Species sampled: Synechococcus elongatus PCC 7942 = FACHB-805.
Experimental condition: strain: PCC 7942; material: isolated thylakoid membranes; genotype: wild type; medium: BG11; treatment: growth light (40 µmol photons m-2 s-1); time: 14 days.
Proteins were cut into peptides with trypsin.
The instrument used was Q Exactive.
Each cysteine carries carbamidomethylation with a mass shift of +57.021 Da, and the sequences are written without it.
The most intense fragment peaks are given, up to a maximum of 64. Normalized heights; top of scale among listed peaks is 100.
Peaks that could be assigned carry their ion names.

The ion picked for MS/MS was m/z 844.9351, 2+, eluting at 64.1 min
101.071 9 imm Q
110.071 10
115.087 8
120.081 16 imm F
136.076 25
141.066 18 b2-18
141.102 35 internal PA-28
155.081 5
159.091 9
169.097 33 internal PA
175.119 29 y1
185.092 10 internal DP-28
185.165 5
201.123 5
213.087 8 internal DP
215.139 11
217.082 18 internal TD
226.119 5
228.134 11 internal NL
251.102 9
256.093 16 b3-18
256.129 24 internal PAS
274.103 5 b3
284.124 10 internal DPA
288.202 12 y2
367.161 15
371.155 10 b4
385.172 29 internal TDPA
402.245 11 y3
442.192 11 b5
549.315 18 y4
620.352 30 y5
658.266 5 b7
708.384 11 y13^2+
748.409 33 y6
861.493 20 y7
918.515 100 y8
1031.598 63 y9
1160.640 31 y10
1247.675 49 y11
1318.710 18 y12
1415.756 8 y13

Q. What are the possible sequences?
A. {"GTDPASELGLQAFNLR": "almost certain"}

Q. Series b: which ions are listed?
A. b3, b4, b5 and b7.